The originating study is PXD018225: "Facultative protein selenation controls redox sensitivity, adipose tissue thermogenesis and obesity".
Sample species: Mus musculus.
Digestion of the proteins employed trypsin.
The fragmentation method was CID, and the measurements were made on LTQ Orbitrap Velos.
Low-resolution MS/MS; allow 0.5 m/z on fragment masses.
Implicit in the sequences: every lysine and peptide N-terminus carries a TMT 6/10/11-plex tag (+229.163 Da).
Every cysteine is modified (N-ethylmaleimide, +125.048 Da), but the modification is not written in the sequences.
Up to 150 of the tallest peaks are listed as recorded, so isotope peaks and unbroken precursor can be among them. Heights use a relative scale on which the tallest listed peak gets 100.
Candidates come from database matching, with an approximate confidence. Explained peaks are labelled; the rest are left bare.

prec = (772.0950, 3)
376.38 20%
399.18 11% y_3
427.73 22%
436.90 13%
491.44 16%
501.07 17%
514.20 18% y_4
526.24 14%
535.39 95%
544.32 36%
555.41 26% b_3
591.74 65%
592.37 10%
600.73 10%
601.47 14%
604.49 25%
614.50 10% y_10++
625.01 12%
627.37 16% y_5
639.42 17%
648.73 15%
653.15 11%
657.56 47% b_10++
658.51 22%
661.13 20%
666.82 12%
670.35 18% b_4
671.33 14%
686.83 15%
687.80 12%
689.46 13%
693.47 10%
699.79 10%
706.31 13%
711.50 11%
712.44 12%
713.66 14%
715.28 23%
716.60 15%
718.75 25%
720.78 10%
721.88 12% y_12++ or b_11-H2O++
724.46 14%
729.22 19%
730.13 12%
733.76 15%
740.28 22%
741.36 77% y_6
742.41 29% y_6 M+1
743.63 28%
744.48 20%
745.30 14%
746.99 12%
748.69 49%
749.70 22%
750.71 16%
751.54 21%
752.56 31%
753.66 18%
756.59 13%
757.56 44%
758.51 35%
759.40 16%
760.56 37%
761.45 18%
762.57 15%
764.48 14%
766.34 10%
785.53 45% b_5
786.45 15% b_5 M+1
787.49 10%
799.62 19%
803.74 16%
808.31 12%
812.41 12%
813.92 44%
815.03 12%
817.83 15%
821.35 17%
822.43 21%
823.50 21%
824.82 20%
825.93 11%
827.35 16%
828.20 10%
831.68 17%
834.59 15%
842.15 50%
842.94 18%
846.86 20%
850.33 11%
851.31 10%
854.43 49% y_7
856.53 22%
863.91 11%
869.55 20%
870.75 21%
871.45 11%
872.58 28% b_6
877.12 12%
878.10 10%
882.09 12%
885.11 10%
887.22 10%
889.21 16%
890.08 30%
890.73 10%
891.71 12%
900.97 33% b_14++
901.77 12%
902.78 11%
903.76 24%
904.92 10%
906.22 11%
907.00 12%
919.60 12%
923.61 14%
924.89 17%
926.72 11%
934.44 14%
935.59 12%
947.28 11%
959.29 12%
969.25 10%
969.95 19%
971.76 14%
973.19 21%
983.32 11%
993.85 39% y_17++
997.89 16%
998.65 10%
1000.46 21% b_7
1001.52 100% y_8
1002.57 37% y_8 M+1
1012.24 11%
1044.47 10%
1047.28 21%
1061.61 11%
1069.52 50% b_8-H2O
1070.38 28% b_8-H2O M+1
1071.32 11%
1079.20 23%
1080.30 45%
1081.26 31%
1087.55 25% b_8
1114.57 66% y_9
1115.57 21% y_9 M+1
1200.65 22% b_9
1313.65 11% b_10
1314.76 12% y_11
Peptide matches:
- VLIDDSQSIIFINLDSHR - 99%
Modifications: only the fixed ones
Formula: C100[13C]4H169N26[15N]O32
Bond coverage: 14 of 17
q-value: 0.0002
Organism: Mus musculus
Residues whose order the peaks leave open: S16-R18